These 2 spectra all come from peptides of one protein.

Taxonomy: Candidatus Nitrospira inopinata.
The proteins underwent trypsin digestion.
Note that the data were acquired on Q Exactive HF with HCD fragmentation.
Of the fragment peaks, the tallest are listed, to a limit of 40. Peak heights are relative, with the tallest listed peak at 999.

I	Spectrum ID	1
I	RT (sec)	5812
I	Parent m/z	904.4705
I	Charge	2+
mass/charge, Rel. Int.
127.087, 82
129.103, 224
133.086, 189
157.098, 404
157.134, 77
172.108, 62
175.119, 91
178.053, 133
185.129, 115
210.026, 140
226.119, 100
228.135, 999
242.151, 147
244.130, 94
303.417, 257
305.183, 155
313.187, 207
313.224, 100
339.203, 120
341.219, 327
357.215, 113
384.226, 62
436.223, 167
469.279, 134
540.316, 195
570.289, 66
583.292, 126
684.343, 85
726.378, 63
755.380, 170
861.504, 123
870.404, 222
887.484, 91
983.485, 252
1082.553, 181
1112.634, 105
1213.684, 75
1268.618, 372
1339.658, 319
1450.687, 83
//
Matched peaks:
mz,ion
305.183,y3 +SAK
436.223,y4 +M
583.292,y5 +F
684.343,y6 +T
755.380,y7 +A
870.404,y8 +D
983.485,y9 +L
1082.553,y10 +V
1268.618,y12 +GE
1339.658,y13 +A
157.098,b1 +[Carbamyl]-I
228.135,b2 +A
341.219,b3 +L
469.279,b4 +Q
540.316,b5 +A
726.378,b7 +GE
1450.687,y14-17
129.103,a1
313.224,a3
157.134,internal-AL-28
185.129,internal-AL
242.151,internal-LQ
313.187,internal-ALQ
384.226,internal-ALQA
Ranking:
- [Carbamyl]-IALQAGEVLDATFMSAK | 90%

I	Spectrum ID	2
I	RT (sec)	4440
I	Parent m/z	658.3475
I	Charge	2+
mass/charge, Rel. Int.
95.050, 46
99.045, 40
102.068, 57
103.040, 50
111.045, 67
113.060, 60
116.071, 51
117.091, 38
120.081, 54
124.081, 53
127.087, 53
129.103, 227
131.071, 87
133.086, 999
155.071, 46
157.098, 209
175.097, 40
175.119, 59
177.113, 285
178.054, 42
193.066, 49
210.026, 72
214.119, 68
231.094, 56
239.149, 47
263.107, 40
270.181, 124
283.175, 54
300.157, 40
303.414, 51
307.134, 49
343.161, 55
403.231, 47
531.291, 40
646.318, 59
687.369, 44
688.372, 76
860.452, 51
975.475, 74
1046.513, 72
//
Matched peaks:
mz,ion
403.231,y4
531.291,y5 +Q
646.318,y6 +D
860.452,y8 +TL
975.475,y9 +D
1046.513,y10 +A
157.098,b1 +[Carbamyl]-I
270.181,b2 +L
129.103,a1
300.157,internal-LAD
Ranking:
- [Carbamyl]-ILADTLDQANAK | 85%

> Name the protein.
Isocitrate dehydrogenase [NADP] (idh, A0A0S4KL79).

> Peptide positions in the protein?
IALQAGEVLDATFMSAK (215-231), ILADTLDQANAK (630-641).

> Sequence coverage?
They account for 29 of the protein's 743 residues (4%).